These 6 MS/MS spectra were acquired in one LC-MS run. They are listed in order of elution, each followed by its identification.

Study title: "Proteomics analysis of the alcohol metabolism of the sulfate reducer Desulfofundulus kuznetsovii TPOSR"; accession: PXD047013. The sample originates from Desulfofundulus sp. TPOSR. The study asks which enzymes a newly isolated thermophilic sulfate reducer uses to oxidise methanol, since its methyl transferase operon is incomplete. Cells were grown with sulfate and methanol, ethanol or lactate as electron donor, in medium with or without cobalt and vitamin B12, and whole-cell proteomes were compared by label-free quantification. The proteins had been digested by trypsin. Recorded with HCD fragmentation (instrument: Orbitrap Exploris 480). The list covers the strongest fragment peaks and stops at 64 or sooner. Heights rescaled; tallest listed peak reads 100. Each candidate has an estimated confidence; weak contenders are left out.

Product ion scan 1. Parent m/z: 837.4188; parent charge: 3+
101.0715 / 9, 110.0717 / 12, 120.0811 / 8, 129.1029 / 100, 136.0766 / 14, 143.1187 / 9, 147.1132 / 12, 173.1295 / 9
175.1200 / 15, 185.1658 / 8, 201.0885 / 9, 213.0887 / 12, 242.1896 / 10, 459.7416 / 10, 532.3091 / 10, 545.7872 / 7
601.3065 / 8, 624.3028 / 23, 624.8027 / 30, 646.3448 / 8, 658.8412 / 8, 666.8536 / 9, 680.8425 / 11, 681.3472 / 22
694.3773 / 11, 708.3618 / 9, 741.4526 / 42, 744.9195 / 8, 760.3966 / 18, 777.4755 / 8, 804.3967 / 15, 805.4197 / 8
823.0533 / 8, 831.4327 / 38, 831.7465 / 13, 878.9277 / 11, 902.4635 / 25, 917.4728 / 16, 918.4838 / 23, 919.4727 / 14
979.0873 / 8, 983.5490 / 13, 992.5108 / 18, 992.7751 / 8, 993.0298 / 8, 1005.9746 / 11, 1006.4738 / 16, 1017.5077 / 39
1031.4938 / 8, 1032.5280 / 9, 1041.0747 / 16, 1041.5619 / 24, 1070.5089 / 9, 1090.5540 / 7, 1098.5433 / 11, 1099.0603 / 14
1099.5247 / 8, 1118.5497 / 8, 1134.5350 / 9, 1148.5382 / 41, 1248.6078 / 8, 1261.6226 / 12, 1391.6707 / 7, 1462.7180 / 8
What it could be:
* GGKSM[Oxidation]EEKLAAEIMDAANNTGGAVK with an M+2 precursor (90%)
Monoisotopic mass: 2507.1996 Da | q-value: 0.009
Ion assignments:
129.1029 → y(1)-H2O
147.1132 → y(1)
532.3091 → y(6)
624.3028 → b(12)^2
624.8027 → b(12)^2 13C
680.8425 → b(13)^2
681.3472 → b(13)^2 13C
760.3966 → y(8)
831.4327 → y(9)
902.4635 → y(10)
1090.5540 → a(11)
1118.5497 → b(11)
1148.5382 → y(12)
1261.6226 → y(13)

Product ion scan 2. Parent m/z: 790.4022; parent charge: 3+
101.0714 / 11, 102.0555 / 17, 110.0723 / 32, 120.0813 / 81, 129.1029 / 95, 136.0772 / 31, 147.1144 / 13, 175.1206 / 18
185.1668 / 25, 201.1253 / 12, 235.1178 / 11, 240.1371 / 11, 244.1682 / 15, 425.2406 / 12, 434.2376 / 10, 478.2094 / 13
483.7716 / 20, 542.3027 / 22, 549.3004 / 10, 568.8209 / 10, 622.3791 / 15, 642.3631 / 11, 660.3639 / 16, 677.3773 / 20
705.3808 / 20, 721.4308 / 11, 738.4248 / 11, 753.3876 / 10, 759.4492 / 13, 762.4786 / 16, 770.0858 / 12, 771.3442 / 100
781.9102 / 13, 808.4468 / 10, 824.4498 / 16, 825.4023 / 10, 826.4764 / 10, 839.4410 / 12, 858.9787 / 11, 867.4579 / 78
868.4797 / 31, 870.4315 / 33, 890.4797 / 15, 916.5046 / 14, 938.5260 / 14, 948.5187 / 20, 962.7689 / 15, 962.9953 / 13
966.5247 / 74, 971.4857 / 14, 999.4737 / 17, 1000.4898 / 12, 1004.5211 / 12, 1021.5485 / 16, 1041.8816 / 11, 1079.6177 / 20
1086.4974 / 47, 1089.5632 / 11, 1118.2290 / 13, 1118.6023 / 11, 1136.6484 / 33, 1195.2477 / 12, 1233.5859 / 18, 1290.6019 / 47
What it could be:
* KAGPSTPVEVLGFSEVPHAGDQF (90%)
Monoisotopic mass: 2368.1699 Da | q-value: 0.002 | Termini: one end was not made by the enzyme
Ion assignments:
101.0714 → immonium Q
102.0555 → immonium E
110.0723 → immonium H
120.0813 → immonium F
240.1371 → b(3)-NH3
434.2376 → b(9)^2
478.2094 → int PHAGD
483.7716 → b(10)^2
542.3027 → b(6)
568.8209 → b(12)^2
642.3631 → b(13)^2
738.4248 → b(8)
771.3442 → y(7)
839.4410 → b(17)-H2O^2
867.4579 → b(9)
870.4315 → y(8)
948.5187 → b(10)-H2O
966.5247 → b(10)
999.4737 → y(19)-H2O^2
1079.6177 → b(11)
1086.4974 → y(10)
1136.6484 → b(12)
1233.5859 → y(11)
1290.6019 → y(12)

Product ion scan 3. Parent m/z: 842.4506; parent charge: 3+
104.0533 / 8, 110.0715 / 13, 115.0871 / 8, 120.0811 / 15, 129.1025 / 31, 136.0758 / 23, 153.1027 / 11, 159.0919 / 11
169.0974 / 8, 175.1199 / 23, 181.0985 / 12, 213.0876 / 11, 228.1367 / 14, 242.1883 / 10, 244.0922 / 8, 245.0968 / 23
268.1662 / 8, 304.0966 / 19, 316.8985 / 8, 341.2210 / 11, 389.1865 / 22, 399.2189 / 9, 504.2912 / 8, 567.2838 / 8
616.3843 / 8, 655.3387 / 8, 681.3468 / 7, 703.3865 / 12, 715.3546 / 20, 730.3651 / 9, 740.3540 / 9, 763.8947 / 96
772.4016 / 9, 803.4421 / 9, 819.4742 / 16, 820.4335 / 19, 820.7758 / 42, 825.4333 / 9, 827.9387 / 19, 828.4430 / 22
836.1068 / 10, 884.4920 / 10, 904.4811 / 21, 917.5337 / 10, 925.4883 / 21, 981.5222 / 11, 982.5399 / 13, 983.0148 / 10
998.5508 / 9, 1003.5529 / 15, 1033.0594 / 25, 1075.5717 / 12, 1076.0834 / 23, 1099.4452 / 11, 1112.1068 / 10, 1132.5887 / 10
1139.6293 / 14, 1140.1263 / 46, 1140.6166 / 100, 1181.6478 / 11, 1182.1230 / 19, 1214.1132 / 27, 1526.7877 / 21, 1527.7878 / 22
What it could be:
* MDGILN[Deamidated]ILKPPGMTSHDVVAFIR (85%)
* something else (15%)
Monoisotopic mass: 2524.3182 Da
Ion assignments:
104.0533 → immonium M
110.0715 → immonium H
120.0811 → immonium F
175.1199 → y(1)
304.0966 → b(3)
715.3546 → y(13)^2
740.3540 → b(7)-H2O
763.8947 → y(14)^2
819.4742 → y(7)
827.9387 → y(15)^2
828.4430 → y(15)^2 13C
884.4920 → y(16)^2
982.5399 → b(9)-NH3
998.5508 → y(18)^2
1140.1263 → y(21)^2
1526.7877 → y(14)
1527.7878 → y(14) 13C

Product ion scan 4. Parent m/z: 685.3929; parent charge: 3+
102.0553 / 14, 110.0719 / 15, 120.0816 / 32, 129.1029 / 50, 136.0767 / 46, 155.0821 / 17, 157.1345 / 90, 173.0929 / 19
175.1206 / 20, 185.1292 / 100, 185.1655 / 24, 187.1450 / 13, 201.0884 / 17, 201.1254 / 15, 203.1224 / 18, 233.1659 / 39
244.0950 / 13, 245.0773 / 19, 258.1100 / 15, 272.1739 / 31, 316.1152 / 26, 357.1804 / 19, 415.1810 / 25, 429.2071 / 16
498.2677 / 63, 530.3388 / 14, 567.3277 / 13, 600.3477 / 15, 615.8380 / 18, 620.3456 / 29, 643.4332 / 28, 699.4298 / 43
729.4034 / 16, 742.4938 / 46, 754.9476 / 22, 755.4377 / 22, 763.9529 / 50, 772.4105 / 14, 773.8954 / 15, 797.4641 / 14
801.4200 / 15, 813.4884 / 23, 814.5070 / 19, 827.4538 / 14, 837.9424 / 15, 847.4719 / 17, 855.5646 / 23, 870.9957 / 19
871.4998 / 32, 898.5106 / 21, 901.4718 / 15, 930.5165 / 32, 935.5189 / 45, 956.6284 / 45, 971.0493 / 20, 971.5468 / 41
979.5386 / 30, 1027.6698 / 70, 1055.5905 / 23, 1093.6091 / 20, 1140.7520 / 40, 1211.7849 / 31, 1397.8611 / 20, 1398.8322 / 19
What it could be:
* IAEDVEGEALATLVLNKLR (99%)
Monoisotopic mass: 2053.1419 Da | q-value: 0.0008 | Termini: one end was not made by the enzyme
Ion assignments:
102.0553 → immonium E
155.0821 → int AT-H2O
157.1345 → a(2)
173.0929 → int AT
175.1206 → y(1)
185.1292 → b(2)
201.0884 → int AE
245.0773 → int ED
258.1100 → int GEA
316.1152 → int AED
415.1810 → int AEDV
530.3388 → y(4)
643.4332 → y(5)
699.4298 → y(13)^2
742.4938 → y(6)
754.9476 → y(14)-H2O^2
755.4377 → y(14)-NH3^2
763.9529 → y(14)^2
813.4884 → y(15)^2
855.5646 → y(7)
870.9957 → y(16)^2
871.4998 → y(16)^2 13C
935.5189 → y(17)^2
956.6284 → y(8)
971.0493 → y(18)^2
971.5468 → y(18)^2 13C
1027.6698 → y(9)
1140.7520 → y(10)
1211.7849 → y(11)
1397.8611 → y(13)

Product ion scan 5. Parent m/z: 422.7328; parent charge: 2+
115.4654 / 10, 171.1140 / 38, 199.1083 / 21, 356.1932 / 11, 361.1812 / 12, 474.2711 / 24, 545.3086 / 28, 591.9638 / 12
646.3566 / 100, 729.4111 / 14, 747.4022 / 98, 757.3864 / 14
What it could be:
* PTTAIGER (99%)
Monoisotopic mass: 843.4450 Da | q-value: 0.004 | Termini: one end was not made by the enzyme
Ion assignments:
171.1140 → a(2)
199.1083 → b(2)
361.1812 → y(3)
474.2711 → y(4)
545.3086 → y(5)
646.3566 → y(6)
747.4022 → y(7)

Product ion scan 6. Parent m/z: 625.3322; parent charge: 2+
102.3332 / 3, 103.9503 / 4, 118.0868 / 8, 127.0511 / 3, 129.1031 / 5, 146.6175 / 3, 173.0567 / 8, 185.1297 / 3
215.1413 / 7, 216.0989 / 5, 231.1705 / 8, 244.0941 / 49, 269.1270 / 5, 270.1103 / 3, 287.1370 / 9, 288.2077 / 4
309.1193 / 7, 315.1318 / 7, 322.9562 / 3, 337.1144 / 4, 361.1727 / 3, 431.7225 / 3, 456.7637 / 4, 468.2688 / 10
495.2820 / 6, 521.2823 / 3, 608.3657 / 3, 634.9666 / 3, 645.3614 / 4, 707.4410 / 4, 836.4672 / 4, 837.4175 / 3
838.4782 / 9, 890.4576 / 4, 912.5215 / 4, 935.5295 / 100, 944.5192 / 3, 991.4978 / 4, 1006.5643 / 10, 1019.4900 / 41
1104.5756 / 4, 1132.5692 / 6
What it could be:
* GDAAPMVILELV + a sodium ion in place of a proton (+21.982 Da) (site open) (90%)
Ion assignments:
118.0868 → y(1)
173.0567 → b(2)
216.0989 → a(3)
231.1705 → y(2)
244.0941 → b(3)
287.1370 → a(4)
315.1318 → b(4)
495.2820 → y(4)
608.3657 → y(5)
707.4410 → y(6)
838.4782 → y(7)
935.5295 → y(8)
991.4978 → a(10)
1006.5643 → y(9)
1019.4900 → b(10)
1104.5756 → a(11)
1132.5692 → b(11)